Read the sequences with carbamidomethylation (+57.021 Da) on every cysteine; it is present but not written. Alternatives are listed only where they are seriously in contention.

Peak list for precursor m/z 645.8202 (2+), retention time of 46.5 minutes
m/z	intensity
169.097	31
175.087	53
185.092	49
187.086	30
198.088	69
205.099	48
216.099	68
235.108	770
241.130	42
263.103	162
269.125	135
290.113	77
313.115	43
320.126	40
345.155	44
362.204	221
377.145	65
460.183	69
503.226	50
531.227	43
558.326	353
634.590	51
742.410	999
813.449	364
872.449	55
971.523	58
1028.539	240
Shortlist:
  DFGGTAPSPVSGAK (99%)
PTMs: none | Molecular formula: C56H87N15O20 | Calculated monoisotopic mass: 1289.6252 Da | Error: +0.5 ppm | Cleavages seen: 7 of 13 | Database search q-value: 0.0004 | Protein match: Uncharacterized protein (THAPSDRAFT_11731, B8CFE1) | Position in protein: 80-93 | Neutral mass: 1289.626 Da
Peak assignments:
y8 742.410
a2 235.108
y9 813.449
y6 558.326
y12 1028.539
y4 362.204
b2 263.103
b5-H2O 460.183
int. GGT-H2O 198.088
int. GGT 216.099
b4 377.145
y11 971.523
int. PS 185.092
int. FG 205.099
b3 320.126
int. AP 169.097

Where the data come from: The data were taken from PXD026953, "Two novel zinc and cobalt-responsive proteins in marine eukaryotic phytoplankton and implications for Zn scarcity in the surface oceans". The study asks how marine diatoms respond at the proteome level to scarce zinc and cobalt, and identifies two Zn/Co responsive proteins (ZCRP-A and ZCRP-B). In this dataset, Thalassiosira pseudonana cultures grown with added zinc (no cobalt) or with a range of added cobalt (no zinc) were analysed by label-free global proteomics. Recorded for this sample: organism: Thalassiosira pseudonana; strain: CCMP1335; material: whole cells; treatment: cobalt added (no zinc); time: log phase; medium: EDTA-buffered trace metal seawater medium. Proteins were digested with trypsin. The instrument was Q Exactive.